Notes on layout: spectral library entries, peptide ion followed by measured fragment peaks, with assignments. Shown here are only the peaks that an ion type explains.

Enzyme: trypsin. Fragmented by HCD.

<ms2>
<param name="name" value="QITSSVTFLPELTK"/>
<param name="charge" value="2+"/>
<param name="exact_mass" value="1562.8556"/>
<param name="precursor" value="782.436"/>
<MZ>101.0707 120.0801 129.1026 147.1125 214.1550 242.1490 326.1712 361.2456 587.3400 598.3214 700.4233 773.9230 847.4894 948.5402 959.5135 1134.6351 1221.6680 1322.7157 1323.7207</MZ>
<rel_int>14 34 25 30 70 28 23 20 100 16 22 35 22 65 15 42 18 33 46</rel_int>
<assignment>"a1" "imm F" "y1-H2O" "y1" "a2" "b2" "b3-NH3" "y3" "y5" "b6-H2O" "y6" "p-NH3^2" "y7" "y8" "b9-H2O" "y10" "y11" "y12" "y12 iso1"</assignment>
</ms2>
Certainty: very high

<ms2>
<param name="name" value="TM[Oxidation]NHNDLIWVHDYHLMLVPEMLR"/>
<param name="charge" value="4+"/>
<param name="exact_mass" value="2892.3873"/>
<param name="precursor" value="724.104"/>
<MZ>110.0708 136.0751 159.0913 175.1184 323.1729 419.2431 598.2688 627.3167 628.3113 635.9617 636.2959 645.3400 679.6444 680.3126 744.4050 827.4214 828.3811 842.3535 857.4874 896.8954 953.4415 955.4323 988.5270 1018.9517 1019.4554</MZ>
<rel_int>7 18 14 13 26 9 36 7 7 15 30 100 10 18 27 13 18 13 23 35 10 23 26 11 16</rel_int>
<assignment>"imm H" "imm Y" "imm W" "y1" "y5^2" "y3" "b14^3" "y5-H2O" "y5-NH3" "b15^3" "b15^3 iso1" "y5" "b16^3" "b11-H2O^2" "y6" "y13^2" "b13^2" "b7" "y7" "b14^2" "b15^2" "b8" "y8" "b16^2" "b16^2 iso1"</assignment>
</ms2>
Certainty: very high

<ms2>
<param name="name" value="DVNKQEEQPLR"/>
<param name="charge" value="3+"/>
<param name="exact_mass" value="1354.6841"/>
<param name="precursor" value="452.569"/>
<MZ>101.0706 102.0547 175.1184 187.1072 215.1017 288.2018 385.2564 513.3117 562.7867 771.3971 899.4609</MZ>
<rel_int>10 13 57 100 15 49 51 13 14 22 30</rel_int>
<assignment>"imm Q" "imm E" "y1" "a2" "b2" "y2" "y3" "y4" "y9-NH3^2" "y6" "y7"</assignment>
</ms2>
Certainty: very high

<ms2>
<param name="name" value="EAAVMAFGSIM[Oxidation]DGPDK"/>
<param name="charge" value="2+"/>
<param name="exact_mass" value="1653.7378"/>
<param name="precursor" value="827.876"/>
<MZ>120.0796 147.1110 201.0841 254.1111 272.1232 371.1944 416.2164 871.4225 935.4208 1082.4674 1089.5284 1153.5231 1284.5840</MZ>
<rel_int>36 24 29 26 100 23 49 45 69 61 52 81 69</rel_int>
<assignment>"imm F" "y1" "b2" "b3-H2O" "b3" "b4" "y4" "y9-CH4SO" "y9" "y10" "y11-CH4SO" "y11" "y12"</assignment>
</ms2>
Certainty: very high

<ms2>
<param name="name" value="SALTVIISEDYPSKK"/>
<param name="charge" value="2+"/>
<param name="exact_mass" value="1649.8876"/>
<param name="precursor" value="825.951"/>
<MZ>129.1013 136.0748 147.1112 159.0762 201.1241 355.1978 373.2114 454.2726 459.2956 622.3445 816.9362 848.4266 953.4598 1066.5374 1179.6213 1379.7361</MZ>
<rel_int>44 20 22 24 38 43 25 73 71 32 41 54 80 71 100 25</rel_int>
<assignment>"y1-H2O" "imm Y" "y1" "b2" "int(TV)" "b4-H2O" "b4" "b5-H2O" "y4" "y5" "p-H2O^2" "y7-H2O" "y8" "y9" "y10" "y12"</assignment>
</ms2>
Certainty: very high